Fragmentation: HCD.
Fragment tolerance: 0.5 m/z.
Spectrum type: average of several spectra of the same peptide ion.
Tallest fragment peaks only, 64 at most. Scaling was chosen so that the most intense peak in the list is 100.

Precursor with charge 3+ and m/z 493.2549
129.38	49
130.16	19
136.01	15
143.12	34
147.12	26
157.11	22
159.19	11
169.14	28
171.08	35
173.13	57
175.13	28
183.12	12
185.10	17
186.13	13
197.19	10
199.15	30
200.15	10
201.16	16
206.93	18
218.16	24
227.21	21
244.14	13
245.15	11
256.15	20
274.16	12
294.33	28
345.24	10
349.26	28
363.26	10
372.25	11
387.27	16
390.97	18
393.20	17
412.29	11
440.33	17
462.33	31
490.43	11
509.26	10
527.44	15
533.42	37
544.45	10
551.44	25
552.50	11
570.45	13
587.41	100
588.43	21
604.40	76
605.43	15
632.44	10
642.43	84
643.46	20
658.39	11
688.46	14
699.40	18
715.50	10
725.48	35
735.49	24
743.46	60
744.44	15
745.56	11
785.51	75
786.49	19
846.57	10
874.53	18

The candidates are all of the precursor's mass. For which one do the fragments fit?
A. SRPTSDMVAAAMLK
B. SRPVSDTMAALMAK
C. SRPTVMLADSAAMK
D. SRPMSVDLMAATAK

Candidate B. Match counts for b and y ions: 10 for A, 16 for B, 7 for C and 8 for D.

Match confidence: secure
Interpreted peaks: y1+ (147.12) | b3++ (171.08) | y3++ (175.13) | y2-NH3+ (201.16) | y2+ (218.16) | b2-NH3+ (227.21) | b2+ (244.14) | y3+ (349.26) | b7++ (372.25) | a4+ (412.29) | b4+ (440.33) | y4+ (462.33) | b5+ (527.44) | y5+ (533.42) | y6-NH3+ (587.41) | y6-NH3+ isotope (588.43) | y6+ (604.40) | y6+ isotope (605.43) | b6+ (642.43) | b6+ isotope (643.46) | y7+ (735.49) | b7+ (743.46) | b7+ isotope (744.44) | b8+ (874.53)